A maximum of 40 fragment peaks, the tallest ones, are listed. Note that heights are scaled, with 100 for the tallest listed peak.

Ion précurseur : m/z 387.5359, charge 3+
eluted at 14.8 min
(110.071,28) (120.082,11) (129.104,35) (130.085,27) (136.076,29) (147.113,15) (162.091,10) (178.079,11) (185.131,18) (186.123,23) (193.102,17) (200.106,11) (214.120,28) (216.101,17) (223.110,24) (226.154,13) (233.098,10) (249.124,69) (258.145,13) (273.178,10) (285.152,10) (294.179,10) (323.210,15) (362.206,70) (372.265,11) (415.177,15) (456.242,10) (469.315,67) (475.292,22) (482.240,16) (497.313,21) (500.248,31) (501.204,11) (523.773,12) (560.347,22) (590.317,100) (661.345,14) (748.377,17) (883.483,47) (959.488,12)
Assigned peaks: 147.11 is y1 | 362.21 is y3 | 475.29 is y4 | 590.32 is y5 | 661.35 is y6 | 748.38 is y7 | 523.77 is y10 2+ | 214.12 is b2 | 285.15 is b3 | 500.25 is b5 | 129.10 is y1-H2O | 130.09 is y1-NH3 | 258.15 is y2-NH3 | 482.24 is b5-H2O | 186.12 is a2
Best match: NVAQSADISQK (0.99)
Modified residues: none; Elemental formula: C47H81N15O19; Precursor mass error: +2.2 ppm; Matched intensity: 45%; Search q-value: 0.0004; Measured neutral mass: 1159.586 Da; Order not shown by the fragments: S9-Q10

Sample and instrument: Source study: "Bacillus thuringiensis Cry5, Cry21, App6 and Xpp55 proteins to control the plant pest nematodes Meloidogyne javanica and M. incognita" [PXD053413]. This one is from Bacillus thuringiensis. The digestion used trypsin. Instrument for these spectra: TripleTOF 6600.